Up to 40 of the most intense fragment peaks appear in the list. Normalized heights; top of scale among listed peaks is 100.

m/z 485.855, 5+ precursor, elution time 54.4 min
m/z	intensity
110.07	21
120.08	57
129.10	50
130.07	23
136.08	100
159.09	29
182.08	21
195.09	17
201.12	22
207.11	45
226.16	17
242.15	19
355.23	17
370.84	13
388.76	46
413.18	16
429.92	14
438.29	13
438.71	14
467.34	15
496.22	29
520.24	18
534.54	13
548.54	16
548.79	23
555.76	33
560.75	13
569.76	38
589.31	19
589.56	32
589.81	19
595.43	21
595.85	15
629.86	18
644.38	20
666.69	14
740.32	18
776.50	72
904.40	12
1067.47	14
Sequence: AYGHFGRDSFPWEVPKKLKY
Conf.: very likely
PTMs: none | Chemical formula: C117H165N29O28 | Intensity explained: 60% | Cleavages seen: 7 of 19 | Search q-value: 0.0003 | Protein: S-adenosylmethionine synthase isoform type-2 (MAT2A, P31153) | Species: Homo sapiens
Peak annotations:
182.08	y(1)
776.50	y(6)
388.76	y(6)²⁺
438.29	y(7)²⁺
595.85	y(9)²⁺
644.38	y(10)²⁺
429.92	y(10)³⁺
904.40	b(8)
496.22	b(9)²⁺
569.76	b(10)²⁺
560.75	b(10)-H2O²⁺
207.11	a(2)
195.09	int GH
226.16	int PK
413.18	int PWE
595.43	int PKKLK
110.07	imm H
120.08	imm F
136.08	imm Y
159.09	imm W

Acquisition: The study covers Escherichia coli and Homo sapiens. Conditions of this sample: strain: A549; material: cells. Peptides analyzed as is, no protease digest. Spectra were acquired by HCD fragmentation; the instrument was Orbitrap Exploris 480.